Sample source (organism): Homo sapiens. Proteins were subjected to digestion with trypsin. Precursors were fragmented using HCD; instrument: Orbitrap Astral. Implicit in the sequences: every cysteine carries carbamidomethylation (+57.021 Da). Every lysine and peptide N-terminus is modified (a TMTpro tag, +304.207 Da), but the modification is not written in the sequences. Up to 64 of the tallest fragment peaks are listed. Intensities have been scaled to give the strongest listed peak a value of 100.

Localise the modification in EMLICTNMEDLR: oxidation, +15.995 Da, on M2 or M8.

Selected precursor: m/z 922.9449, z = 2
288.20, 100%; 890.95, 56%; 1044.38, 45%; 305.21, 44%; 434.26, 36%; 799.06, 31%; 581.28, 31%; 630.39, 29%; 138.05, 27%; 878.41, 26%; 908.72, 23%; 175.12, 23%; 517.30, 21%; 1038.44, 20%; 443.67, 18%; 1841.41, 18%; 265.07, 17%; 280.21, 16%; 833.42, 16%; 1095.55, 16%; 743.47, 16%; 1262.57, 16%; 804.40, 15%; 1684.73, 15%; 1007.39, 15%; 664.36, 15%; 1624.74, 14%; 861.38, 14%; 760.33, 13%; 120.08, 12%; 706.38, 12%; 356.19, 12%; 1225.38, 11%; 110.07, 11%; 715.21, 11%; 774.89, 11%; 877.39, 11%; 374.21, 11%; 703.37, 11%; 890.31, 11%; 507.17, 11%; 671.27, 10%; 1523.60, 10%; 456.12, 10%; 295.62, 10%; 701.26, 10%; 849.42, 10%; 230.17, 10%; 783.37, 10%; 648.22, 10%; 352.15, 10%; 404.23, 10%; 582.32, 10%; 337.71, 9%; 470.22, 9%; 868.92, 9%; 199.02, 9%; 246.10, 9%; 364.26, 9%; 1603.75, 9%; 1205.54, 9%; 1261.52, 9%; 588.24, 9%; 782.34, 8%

M2 fits b2 at 581.28, y7 at 878.41 and y8 at 1038.44; the alternative, M8, fails to. M2 carries the modification: EM[Oxidation]LICTNMEDLR.

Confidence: 0.99
Identified fragments:
  288.20 y2
  890.95 p-CH4SO^2
  305.21 intact tag
  434.26 b1
  581.28 b2
  878.41 y7
  175.12 y1
  517.30 b2-CH4SO
  1038.44 y8
  743.47 b4-CH4SO
  861.38 y7-NH3
  760.33 y6-NH3
  374.21 int(M[Oxidation]LI)
  507.17 int(CTNM)